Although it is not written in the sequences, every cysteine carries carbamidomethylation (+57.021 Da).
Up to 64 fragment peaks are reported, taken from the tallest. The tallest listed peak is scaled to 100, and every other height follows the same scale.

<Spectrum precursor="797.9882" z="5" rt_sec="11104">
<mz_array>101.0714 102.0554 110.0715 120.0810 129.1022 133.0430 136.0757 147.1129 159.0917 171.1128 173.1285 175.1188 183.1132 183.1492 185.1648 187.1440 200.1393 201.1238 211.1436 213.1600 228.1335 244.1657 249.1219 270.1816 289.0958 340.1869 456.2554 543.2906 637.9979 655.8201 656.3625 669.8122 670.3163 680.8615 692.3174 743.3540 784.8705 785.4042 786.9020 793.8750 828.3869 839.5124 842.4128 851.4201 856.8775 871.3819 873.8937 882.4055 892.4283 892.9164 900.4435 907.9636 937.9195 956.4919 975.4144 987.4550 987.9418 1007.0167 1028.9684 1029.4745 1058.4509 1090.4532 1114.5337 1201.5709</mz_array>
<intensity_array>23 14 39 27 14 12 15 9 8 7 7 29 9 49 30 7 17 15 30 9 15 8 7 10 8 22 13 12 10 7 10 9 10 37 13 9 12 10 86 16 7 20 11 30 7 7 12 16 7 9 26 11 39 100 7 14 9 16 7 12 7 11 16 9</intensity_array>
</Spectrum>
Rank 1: ARIDSIEDVDSHFTCQVTPIEPDTLQGSETEALRR
Assignment confidence: 99%
Mods: only the fixed ones
Matched intensity: 78%
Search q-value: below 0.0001
Taxon: Bordetella bronchiseptica
Fragment matches: 175.1188 = y1 +R, 680.8615 = y12^2+, 786.9020 = y14^2+ +PD, 851.4201 = y15^2+ +E, 907.9636 = y16^2+ +I, 956.4919 = y17^2+ +P, 637.9979 = y17^3+, 1007.0167 = y18^2+ +T, 456.2554 = b4, 543.2906 = b5 +S, 785.4042 = b7 +IE, 900.4435 = b8 +D, 1114.5337 = b10 +VD, 1201.5709 = b11 +S, 669.8122 = b12^2+ +H, 743.3540 = b13^2+ +F, 793.8750 = b14^2+ +T, 873.8937 = b15^2+ +C, 937.9195 = b16^2+ +Q, 987.4550 = b17^2+ +V, 692.3174 = b18^3+ +T, 842.4128 = y15-18^2+, 784.8705 = b14-18^2+, 1028.9684 = b18-18^2+, 1029.4745 = b18-17^2+, 173.1285 = int SI-28, 183.1132 = int SI-18, 183.1492 = int PI-28, 200.1393 = int QV-28, 201.1238 = int SI, 211.1436 = int PI, 228.1335 = int QV, 249.1219 = int FT, 289.0958 = int CQ, 340.1869 = int PIE, 101.0714 = Imm-Q, 102.0554 = Imm-E, 110.0715 = Imm-H, 120.0810 = Imm-F, 133.0430 = Imm-C(cam), 670.3163 = b12^2+ iso1

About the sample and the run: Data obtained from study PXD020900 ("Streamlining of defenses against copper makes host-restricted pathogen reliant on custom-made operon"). The sample is from Bordetella bronchiseptica. The sample: material: cells; medium: Stainer-Scholte medium. Digestion: trypsin. Data were collected on Q Exactive.